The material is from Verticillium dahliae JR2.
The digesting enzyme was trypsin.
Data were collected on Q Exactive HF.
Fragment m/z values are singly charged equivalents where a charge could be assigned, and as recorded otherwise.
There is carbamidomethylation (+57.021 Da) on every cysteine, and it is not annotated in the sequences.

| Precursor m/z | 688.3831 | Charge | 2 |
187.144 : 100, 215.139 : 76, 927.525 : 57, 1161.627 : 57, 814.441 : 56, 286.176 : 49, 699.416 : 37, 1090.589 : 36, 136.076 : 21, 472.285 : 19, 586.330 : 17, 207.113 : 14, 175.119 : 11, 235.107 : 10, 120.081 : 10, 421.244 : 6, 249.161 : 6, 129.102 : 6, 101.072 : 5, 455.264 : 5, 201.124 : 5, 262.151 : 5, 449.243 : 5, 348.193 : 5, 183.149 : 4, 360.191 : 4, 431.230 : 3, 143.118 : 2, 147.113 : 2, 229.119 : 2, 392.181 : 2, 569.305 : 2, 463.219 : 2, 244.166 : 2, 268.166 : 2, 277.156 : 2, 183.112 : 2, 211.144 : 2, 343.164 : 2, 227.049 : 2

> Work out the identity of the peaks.
y1	175.12
y2	262.15
y4	472.29
y5	586.33
y6	699.42
y7	814.44
y8	927.53
y9	1090.59
y10	1161.63
b2	215.14
b3	286.18
b4	449.24
y4-NH3	455.26
y5-NH3	569.31
b3-H2O	268.17
b4-H2O	431.23
a2	187.14
a4	421.24
int LS-H2O	183.11
int PL-CO	183.15
int LS	201.12
int AY-CO	207.11
int PL	211.14
int LD	229.12
int AY	235.11
int YL-CO	249.16
int YL	277.16
int DIN	343.16
int LAY	348.19
int YLD	392.18
int AYLD	463.22
imm(Y)	136.08

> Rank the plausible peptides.
TLAYLDINPLSR - 99%

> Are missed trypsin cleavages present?
No missed sites.